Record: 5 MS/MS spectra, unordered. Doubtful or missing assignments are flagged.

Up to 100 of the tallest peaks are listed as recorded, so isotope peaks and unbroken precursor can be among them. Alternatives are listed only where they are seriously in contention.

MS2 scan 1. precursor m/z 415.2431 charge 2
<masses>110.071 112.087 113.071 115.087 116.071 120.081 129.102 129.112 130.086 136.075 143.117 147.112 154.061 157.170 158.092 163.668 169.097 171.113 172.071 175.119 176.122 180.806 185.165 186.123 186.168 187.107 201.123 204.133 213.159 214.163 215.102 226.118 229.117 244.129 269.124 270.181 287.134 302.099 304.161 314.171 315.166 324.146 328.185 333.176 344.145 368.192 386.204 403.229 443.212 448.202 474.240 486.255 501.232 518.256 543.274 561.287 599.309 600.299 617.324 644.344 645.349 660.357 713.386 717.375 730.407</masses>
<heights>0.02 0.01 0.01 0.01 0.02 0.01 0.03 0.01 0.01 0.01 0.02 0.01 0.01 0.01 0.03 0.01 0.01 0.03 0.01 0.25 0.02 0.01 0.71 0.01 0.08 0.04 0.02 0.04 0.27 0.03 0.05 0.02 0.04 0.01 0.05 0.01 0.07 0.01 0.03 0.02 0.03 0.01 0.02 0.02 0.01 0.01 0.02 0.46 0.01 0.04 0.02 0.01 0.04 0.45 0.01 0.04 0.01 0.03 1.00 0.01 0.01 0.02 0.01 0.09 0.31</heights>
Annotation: immonium R-NH3 112.087, immonium R 129.112, y1-NH3 158.092, y1 175.119, y1 13C 176.122, a2 185.165, a2 13C 186.168, int VD-CO 187.107, int VE-CO 201.123, b2 213.159, b2 13C 214.163, int VD 215.102, int VE 229.117, y2-NH3 287.134, y2 304.161, int VDV 314.171, int LVD 328.185, int DVE 344.145, y3-NH3 386.204, y3 403.229, int VDVE 443.212, y4-NH3 501.232, y4 518.256, y5-H2O 599.309, y5-NH3 600.299, y5 617.324, y6-NH3 713.386, y6 730.407
Rank 1: VLVDVER, probability 98%
Precursor neutral mass: 828.472 Da
Residues the ladder does not order: none

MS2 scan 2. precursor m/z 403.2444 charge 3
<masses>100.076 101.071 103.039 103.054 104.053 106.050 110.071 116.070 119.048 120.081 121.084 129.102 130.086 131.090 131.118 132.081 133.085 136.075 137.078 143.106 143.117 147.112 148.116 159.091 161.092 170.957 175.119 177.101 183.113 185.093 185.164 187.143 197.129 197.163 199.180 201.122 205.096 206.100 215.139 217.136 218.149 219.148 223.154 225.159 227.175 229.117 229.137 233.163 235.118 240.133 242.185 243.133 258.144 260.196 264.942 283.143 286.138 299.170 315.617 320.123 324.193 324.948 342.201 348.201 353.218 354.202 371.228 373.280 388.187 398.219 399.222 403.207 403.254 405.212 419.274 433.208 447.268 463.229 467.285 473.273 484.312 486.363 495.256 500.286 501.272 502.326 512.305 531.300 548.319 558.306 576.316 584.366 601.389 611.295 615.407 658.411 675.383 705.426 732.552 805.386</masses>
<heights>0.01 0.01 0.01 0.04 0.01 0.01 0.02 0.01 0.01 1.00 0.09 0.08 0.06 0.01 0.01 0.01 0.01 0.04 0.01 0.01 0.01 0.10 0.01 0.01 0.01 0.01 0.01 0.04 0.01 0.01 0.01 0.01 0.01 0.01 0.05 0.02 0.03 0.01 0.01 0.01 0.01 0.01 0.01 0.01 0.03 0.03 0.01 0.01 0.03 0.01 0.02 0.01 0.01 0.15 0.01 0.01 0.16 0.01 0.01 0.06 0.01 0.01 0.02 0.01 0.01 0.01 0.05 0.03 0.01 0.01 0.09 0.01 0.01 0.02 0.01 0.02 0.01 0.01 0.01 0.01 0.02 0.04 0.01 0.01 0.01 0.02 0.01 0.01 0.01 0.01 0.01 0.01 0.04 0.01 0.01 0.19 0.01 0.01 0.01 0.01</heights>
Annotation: -
Rank 1: no reliable match
Precursor neutral mass: 1206.711 Da

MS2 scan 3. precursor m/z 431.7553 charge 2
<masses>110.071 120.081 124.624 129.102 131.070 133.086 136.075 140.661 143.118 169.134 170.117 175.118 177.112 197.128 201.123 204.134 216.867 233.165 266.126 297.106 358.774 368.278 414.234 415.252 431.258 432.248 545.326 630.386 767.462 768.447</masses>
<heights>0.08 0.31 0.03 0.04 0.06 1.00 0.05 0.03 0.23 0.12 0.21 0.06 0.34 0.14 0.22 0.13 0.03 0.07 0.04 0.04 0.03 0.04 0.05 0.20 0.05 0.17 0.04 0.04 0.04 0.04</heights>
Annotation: -
Rank 1: unidentified
Precursor neutral mass: 861.496 Da

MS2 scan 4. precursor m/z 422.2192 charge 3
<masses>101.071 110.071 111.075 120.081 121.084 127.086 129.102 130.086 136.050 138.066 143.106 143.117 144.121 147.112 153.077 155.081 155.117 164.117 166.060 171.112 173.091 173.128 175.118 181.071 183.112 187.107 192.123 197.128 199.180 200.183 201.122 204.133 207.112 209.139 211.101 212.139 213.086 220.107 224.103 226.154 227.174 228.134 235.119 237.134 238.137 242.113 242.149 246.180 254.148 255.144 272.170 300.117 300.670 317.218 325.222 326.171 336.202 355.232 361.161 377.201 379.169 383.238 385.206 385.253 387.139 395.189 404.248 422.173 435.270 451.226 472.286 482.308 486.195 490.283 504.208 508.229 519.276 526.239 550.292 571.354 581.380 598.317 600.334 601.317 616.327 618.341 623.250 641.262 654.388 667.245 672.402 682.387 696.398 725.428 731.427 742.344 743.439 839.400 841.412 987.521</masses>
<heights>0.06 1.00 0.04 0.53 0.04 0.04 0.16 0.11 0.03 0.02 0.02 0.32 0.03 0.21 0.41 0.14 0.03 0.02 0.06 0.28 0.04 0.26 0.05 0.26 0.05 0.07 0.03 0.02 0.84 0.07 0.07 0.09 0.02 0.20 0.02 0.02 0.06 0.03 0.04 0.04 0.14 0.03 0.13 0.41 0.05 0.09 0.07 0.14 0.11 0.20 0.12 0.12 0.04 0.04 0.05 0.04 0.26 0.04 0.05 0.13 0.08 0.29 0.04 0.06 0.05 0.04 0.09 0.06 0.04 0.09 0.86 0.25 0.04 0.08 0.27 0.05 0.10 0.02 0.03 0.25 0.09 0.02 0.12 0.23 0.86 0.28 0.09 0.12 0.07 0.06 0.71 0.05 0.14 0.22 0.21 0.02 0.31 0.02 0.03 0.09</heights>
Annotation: -
Rank 1: unidentified
Precursor neutral mass: 1263.636 Da

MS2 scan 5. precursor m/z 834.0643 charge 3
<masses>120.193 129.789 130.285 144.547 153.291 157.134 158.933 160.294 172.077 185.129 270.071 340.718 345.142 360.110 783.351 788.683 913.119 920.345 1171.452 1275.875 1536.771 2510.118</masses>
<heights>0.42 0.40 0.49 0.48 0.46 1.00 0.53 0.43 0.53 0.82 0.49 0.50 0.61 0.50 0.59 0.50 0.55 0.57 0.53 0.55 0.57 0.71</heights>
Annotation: -
Rank 1: no confident match
Precursor neutral mass: 2499.171 Da

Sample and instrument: Source species: Homo sapiens. Proteolysis: trypsin. Recorded on Q Exactive. The peak lists were processed by MaxQuant, which moves fragments of known charge to their 1+ m/z.